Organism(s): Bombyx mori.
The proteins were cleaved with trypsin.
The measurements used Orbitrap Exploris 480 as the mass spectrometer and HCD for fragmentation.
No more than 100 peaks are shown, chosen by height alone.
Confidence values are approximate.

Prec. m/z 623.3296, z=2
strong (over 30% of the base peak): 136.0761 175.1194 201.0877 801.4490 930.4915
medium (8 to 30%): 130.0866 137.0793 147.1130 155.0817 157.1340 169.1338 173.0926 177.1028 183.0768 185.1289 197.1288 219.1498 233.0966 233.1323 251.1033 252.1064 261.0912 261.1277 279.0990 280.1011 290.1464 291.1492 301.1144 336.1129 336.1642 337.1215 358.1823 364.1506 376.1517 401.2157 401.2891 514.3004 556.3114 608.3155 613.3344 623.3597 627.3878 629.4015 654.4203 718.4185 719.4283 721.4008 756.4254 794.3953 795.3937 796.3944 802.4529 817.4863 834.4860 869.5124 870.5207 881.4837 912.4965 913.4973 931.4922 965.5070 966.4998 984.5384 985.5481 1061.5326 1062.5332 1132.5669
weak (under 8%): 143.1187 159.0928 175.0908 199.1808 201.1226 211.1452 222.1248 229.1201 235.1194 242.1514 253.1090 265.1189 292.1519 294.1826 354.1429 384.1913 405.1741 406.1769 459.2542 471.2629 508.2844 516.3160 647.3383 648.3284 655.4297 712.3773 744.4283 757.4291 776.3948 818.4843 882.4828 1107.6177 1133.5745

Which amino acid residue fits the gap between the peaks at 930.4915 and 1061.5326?
The spacing comes out at 131.0411. That corresponds to methionine (M), residue mass 131.0405.

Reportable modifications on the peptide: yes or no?
The answer is no.

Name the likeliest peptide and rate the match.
{"LAMEGDIDLLR": "very high"}

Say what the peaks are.
157.13: a2, 175.12: y1, 185.13: b2, 401.29: y3, 516.32: y4, 629.40: y5, 744.43: y6, 801.45: y7, 802.45: y7 isotope, 930.49: y8, 931.49: y8 isotope, 1061.53: y9, 1062.53: y9 isotope, 1132.57: y10, 1133.57: y10 isotope

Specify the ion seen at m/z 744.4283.
The identity of the m/z 744.4283 peak is y6: the last 6 residues (DIDLLR), charge 1+.